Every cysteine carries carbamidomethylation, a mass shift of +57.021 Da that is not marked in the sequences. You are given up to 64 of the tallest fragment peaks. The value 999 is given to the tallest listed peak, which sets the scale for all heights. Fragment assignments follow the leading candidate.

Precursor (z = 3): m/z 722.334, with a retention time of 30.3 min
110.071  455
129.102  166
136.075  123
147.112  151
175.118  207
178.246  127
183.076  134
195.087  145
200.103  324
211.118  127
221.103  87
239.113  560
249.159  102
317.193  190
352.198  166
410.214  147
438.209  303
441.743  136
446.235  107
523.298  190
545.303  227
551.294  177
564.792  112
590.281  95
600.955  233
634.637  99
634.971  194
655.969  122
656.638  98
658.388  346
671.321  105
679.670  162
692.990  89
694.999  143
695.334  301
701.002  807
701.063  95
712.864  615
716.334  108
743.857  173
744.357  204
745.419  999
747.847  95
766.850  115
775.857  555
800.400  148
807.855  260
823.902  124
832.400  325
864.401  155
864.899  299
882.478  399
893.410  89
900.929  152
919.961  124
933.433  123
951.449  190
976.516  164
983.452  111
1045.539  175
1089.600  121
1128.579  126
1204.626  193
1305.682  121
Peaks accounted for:
y1	175.118
y3	317.193
y4	446.235
y5	545.303
y6	658.388
y7	745.419
y8	882.478
y8^2	441.743
y9	1045.539
y14^2	807.855
y15^2	864.401
y17^2	983.452
y17^3	655.969
b2	200.103
b4	438.209
b5	551.294
y14-64^2	775.857
y15-64^2	832.400
y17-64^2	951.449
b2-17	183.076
a4	410.214
a5	523.298
prec-64^3	701.002
prec-18^3	716.334
THL internal	352.198
H immonium	110.071
Y immonium	136.075
y15^2 13C	864.899
Peptide: AQTHLGSM(ox)M(ox)MYHSIVEAAR
Estimated probability: 0.35
Runners-up: AQTHLGSMM(ox)M(ox)YHSIVEAAR - 0.35; AQTHLGSM(ox)MM(ox)YHSIVEAAR - 0.25
These differ only in where the modification sits.

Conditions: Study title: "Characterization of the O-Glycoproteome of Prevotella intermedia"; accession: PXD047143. Taxon: Prevotella intermedia ATCC 25611 = DSM 20706. Protease used: trypsin. Data acquired on Orbitrap Fusion Lumos.